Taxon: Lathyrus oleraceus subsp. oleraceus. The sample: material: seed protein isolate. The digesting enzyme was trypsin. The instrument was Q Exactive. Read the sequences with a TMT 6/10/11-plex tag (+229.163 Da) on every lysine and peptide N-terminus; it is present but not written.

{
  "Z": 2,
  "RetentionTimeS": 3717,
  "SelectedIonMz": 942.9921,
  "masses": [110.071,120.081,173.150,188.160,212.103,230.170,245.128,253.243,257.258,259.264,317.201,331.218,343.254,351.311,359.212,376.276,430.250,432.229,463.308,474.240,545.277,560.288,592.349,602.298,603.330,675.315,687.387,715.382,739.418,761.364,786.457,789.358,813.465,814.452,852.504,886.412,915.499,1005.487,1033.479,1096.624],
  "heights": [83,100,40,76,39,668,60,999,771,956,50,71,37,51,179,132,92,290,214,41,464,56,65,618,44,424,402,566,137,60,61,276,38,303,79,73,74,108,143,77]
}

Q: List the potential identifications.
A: SDQDNPFIFESK, near certain, 99%

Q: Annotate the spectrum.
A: 120.081 -> imm. F, 230.170 -> whole tag, 317.201 -> b1, 376.276 -> y1, 432.229 -> b2, 463.308 -> y2, 560.288 -> b3, 592.349 -> y3, 675.315 -> b4, 739.418 -> y4, 761.364 -> a5, 789.358 -> b5, 852.504 -> y5, 886.412 -> b6, 1005.487 -> a7, 1033.479 -> b7, 1096.624 -> y7

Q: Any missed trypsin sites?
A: No site was missed.

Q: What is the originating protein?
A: Cupin type-1 domain-containing protein (KIW84_050650, A0A9D5AEW2, Pisum sativum), residues 30 to 41 (shared; other genes: 3).